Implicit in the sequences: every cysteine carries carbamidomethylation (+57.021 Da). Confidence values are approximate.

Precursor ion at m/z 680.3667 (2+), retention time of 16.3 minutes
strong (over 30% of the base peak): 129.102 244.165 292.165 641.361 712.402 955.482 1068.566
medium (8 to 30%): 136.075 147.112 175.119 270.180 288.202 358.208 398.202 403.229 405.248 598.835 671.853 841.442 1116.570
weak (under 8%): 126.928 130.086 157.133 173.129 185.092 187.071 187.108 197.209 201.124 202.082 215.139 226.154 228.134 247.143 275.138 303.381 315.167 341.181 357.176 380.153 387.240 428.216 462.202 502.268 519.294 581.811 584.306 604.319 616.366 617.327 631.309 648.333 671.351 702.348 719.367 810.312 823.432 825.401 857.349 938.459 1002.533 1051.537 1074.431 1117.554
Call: YKLNEAPSVNPK (confidence 99%)
Mods: none
Monoisotopic mass: 1358.7194 Da
Error: -0.4 ppm
Cleavages seen: 9 of 11
Observed mass: 1358.719 Da
Fragment assignments:
  129.102 y1-18
  1068.566 y10
  641.361 y6
  955.482 y9
  244.165 y2
  292.165 b2
  712.402 y7
  598.835 y11(2+)
  405.248 b3
  841.442 y8
  136.075 Y immonium
  1116.570 b10
  358.208 y3
  147.112 y1
  398.202 PSVN internal
  671.853 precursor-17(2+)
  719.367 b6
  341.181 y3-17
  226.154 y2-18
  275.138 b2-17
  648.333 b5
  387.240 b3-18
  130.086 y1-17
  357.176 LNE internal
  702.348 b6-17
  228.134 LN internal
  187.108 SV internal
  1051.537 y10-17
  631.309 b5-17
  519.294 b4
  823.432 y8-18
  1002.533 b9
  428.216 LNEA internal
  938.459 y9-17
  502.268 b4-17
  185.092 PS internal

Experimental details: For digestion, trypsin was used. The spectra were recorded with HCD fragmentation.